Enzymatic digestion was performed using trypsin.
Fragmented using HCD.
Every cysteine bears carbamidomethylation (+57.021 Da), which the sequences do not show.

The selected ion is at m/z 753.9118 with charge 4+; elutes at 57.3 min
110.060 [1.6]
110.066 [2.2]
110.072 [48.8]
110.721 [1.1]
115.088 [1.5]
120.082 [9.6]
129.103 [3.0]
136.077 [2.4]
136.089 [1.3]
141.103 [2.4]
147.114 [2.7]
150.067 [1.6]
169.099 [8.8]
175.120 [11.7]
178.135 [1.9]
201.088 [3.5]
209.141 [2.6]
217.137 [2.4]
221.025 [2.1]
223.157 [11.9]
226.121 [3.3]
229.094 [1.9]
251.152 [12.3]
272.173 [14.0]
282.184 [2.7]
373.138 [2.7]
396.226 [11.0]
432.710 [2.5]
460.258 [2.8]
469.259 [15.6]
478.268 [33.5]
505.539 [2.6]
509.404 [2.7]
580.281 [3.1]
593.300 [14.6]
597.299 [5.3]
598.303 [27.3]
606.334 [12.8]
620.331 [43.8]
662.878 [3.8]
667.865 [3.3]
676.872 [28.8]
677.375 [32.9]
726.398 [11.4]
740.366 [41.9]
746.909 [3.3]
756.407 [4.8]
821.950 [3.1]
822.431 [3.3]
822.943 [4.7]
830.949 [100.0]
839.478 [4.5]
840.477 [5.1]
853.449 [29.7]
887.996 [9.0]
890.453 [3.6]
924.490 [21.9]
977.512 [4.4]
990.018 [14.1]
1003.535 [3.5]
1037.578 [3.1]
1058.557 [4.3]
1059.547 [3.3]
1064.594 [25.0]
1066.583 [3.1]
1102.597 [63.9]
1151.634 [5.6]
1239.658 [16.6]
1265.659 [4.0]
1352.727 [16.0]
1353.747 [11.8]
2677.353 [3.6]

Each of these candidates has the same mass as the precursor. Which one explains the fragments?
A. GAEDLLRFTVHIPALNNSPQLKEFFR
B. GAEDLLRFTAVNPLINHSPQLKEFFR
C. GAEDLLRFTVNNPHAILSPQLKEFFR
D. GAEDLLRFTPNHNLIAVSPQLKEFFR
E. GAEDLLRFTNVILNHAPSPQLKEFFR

A, which is GAEDLLRFTVHIPALNNSPQLKEFFR. Matched b and y ion counts: 17 for A, 9 for B, 10 for C, 9 for D and 9 for E.

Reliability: 0.99
Annotation: y1 +R 175.120, y3 +FF 469.259, y4 +E 598.303, y5 +K 726.398, y6 +L 839.478, y8 +PQ 1064.594, y9 +S 1151.634, y10 +N 1265.659, y12^2 +LN 746.909, y14^2 +PA 830.949, b4 373.138, b9 1003.535, b10 +V 1102.597, b11 +H 1239.658, b11^2 620.331, b12 +I 1352.727, b12^2 676.872, y14-H2O^2 821.950, y14-NH3^2 822.431, b12-H2O^2 667.865, internal-PA-CO 141.103, internal-PA 169.099, internal-AE 201.088, internal-HI-CO 223.157, internal-PQ 226.121, internal-NN 229.094, internal-HI 251.152, internal-IPA 282.184, internal-PALN 396.226, internal-PALNNS 597.299, imm H 110.072, imm F 120.082, b12^2 M+1 677.375